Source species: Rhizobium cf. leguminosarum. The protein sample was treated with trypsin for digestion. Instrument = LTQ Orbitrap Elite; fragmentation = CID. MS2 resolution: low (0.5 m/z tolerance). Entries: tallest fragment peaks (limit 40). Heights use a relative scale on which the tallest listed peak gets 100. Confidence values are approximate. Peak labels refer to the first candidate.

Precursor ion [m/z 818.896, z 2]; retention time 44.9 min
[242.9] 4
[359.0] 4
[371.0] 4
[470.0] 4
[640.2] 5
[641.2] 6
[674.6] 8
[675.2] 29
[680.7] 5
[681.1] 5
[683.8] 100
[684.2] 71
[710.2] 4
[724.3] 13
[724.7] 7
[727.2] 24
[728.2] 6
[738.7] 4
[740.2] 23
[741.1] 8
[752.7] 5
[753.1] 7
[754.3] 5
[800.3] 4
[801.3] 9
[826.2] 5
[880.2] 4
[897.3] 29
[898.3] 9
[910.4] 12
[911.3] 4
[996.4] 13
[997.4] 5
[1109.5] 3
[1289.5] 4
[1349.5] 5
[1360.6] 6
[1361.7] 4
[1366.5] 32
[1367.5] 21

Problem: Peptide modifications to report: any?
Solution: Reportable modification: yes; carbamidomethylation on C6.

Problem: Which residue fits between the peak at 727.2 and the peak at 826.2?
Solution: A difference of 99.0 is observed; it matches valine (V), residue mass 99.1.

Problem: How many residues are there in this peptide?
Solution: The peptide is 17 residues long.

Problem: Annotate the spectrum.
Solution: y7 = 727.2, y8 +V = 826.2, y9 +A = 897.3, y10 +V = 996.4, y11 +L = 1109.5, y13 +PC[Carbamidomethyl] = 1366.5, y13^2 = 683.8, b7 = 641.2, b8 +V = 740.2, b10 +AV = 910.4, b13 +HQN = 1289.5, b14 +A = 1360.6, b14^2 = 680.7, y7-17 = 710.2, y9-17 = 880.2, y13-17 = 1349.5, y13-18^2 or y13-17^2 = 675.2, b15^2 or y14-18^2 = 724.3, y7 M+1 = 728.2, b8 M+1 = 741.1, y9 M+1 = 898.3, b10 M+1 = 911.3, y10 M+1 = 997.4, b14 M+1 = 1361.7, y13 M+1 = 1367.5

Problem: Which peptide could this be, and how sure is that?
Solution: GGGVPC[Carbamidomethyl]LVAVHQNASGN - 99%